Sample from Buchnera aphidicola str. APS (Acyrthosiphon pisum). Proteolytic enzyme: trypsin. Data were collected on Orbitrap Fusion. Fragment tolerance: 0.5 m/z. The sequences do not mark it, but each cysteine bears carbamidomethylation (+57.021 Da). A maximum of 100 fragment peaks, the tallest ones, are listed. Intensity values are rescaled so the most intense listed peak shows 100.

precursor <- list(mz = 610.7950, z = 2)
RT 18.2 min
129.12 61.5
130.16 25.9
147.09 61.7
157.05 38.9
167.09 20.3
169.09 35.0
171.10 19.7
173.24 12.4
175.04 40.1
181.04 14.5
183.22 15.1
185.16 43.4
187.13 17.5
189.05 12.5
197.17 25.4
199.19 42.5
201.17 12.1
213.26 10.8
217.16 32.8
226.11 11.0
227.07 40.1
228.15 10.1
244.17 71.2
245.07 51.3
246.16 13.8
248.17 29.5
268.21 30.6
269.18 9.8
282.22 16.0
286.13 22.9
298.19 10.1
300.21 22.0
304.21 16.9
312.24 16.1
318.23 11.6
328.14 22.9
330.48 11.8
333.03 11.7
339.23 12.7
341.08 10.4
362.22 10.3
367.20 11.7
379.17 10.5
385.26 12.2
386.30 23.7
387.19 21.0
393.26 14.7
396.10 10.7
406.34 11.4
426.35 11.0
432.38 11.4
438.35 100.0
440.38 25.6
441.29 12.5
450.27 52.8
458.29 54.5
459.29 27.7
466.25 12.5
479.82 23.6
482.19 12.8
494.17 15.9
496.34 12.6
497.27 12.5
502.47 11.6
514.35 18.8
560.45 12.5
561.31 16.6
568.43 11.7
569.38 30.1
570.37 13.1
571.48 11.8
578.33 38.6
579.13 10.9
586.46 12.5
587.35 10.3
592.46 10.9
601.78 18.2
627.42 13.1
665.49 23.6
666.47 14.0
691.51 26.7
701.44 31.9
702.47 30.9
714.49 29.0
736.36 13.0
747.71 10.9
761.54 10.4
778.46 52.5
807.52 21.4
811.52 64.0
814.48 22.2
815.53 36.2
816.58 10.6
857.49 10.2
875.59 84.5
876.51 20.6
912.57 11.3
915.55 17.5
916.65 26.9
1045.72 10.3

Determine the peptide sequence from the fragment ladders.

The 2+ precursor ion, m/z 610.7950, has neutral mass 1219.575 Da.

y series, read from the C-terminus, starting from water plus a proton (19.018):
y1 147.09: +128.07 = K/Q
y2 246.16: +99.07 = V
y3 393.26: +147.10 = maybe F, or M(+15.99)
y4 450.27: +57.01 = G
y5 578.33: +128.06 = K/Q
y6 691.51: +113.18 = L/I
y7 778.46: +86.95 = S
y8 875.59: +97.13 = P
Going from the last y ion to the whole peptide (MH+): 344.99 = residues left unassigned

These singly charged ions give only part of the sequence: <gap 344.99>PSL(K/Q)G<gap 147.10>V(K/Q). L is written for L/I.

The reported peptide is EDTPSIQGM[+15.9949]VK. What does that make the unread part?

The gap of 344.99 is EDT, calculated 345.117.
The gap of 147.10 is M[+15.9949], calculated 147.035.
The peptide's calculated mass is 1219.575 Da.

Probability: 0.99
What each peak is: y1+ 147.09, y2+ 246.16, y3+ 393.26, y4+ 450.27, y5+ 578.33, y6+ 691.51, y7+ 778.46, y8+ 875.59, y8++ 438.35, y1-H2O+ 129.12, y5-NH3+ 561.31, y8-H2O+ 857.49, b2-H2O+ 227.07, b3-H2O+ 328.14, a2+ 217.16, a3+ 318.23, p-H2O++ 601.78, y8+ isotope 876.51